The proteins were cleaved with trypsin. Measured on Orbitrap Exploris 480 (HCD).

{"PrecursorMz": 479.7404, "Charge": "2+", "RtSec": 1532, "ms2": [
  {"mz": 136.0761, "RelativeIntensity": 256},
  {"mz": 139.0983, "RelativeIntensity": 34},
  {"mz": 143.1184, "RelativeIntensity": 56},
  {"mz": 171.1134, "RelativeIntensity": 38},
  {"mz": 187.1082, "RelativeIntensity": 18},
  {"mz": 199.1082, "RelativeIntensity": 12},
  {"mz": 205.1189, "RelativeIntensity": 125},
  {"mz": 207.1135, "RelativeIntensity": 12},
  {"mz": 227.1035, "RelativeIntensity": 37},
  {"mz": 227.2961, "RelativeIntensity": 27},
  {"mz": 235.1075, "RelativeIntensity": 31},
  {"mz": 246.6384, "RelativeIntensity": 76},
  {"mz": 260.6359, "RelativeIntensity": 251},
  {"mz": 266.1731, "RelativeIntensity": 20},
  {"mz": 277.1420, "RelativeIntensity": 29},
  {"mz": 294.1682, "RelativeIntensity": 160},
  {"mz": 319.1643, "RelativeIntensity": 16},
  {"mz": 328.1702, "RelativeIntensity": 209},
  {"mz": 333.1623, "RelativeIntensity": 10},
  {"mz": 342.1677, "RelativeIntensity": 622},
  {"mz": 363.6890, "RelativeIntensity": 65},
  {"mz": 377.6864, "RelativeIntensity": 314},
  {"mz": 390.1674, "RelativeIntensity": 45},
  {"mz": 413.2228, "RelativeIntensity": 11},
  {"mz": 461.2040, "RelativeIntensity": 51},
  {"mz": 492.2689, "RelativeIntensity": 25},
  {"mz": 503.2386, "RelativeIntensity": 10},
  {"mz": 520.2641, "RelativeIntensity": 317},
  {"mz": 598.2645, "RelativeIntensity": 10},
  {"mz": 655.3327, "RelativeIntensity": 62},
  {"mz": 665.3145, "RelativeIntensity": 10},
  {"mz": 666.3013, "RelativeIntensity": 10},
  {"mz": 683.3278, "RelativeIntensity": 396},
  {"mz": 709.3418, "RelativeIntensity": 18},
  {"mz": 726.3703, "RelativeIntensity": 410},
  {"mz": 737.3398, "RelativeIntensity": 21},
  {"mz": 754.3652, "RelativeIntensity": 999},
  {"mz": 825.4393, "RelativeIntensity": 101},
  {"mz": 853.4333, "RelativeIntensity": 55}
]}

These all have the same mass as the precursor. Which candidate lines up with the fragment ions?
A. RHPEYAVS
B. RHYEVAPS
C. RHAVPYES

Candidate A: RHPEYAVS. Tally of matched b and y ions: 10 for A, 3 for B and 3 for C.

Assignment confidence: 98%
Ion assignments: 754.3652: b6+; 342.1677: b5++; 726.3703: a6+; 683.3278: b5+; 520.2641: b4+; 377.6864: b6++; 136.0761: Imm-Y; 260.6359: b4++; 294.1682: b2+; 205.1189: y2+; 825.4393: a7+; 655.3327: a5+; 143.1184: internal AV-CO; 853.4333: b7+; 461.2040: internal PEYA; 390.1674: internal PEY; 171.1134: internal AV; 227.1035: internal PE; 235.1075: internal YA; 277.1420: b2-NH3+; 492.2689: a4+; 737.3398: b6-NH3+; 266.1731: a2+; 187.1082: y2-H2O+; 199.1082: internal PE-CO; 207.1135: internal YA-CO; 333.1623: b5-H2O++; 666.3013: b5-NH3+; 503.2386: b4-NH3+; 665.3145: y6+